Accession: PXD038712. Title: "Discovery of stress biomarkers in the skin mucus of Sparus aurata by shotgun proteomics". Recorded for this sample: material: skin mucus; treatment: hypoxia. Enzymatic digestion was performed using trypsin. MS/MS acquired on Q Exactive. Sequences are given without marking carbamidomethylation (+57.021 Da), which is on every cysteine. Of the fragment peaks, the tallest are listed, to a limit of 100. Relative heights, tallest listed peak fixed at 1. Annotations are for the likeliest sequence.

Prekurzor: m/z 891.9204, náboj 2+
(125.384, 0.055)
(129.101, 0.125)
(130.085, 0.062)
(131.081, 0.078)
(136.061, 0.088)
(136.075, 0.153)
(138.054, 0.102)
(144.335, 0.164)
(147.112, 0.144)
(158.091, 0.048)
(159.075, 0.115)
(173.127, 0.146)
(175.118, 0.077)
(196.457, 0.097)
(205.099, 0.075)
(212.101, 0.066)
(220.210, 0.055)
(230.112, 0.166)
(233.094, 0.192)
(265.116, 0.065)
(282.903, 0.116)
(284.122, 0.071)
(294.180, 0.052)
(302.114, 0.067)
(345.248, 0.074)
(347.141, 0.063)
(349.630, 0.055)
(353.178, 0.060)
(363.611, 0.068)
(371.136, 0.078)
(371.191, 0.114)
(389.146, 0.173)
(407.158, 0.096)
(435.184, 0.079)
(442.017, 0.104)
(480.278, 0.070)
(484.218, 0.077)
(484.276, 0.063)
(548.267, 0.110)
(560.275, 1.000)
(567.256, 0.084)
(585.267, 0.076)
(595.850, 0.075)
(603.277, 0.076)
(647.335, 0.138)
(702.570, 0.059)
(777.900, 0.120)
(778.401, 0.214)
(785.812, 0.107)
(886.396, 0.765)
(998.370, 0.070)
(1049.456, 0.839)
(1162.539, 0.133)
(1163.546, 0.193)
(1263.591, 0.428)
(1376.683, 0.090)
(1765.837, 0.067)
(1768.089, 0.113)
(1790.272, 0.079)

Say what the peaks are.
Y immonium (136.075), y1-NH3 (158.091), y1 (175.118), a2 (205.099), int PN (212.101), b2 (233.094), b3-H2O (302.114), b4-H2O (389.146), b4 (407.158), y8-NH3(2+) (435.184), y5 (560.275), b6-H2O (603.277), y8 (886.396), y9 (1049.456), y10 (1162.539), y11 (1263.591), y12 (1376.683)

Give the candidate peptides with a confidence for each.
MTSSITIYPNDPNSSR
P(correct): 99%
Alternative assignments: nothing close

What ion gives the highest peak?
m/z 560.275 is labelled y5, which refers to the last 5 residues (PNSSR), charge 1+.

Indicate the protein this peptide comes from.
Leucine zipper protein 1 (LUZP1, A0A671VAZ9), residues 767 to 782.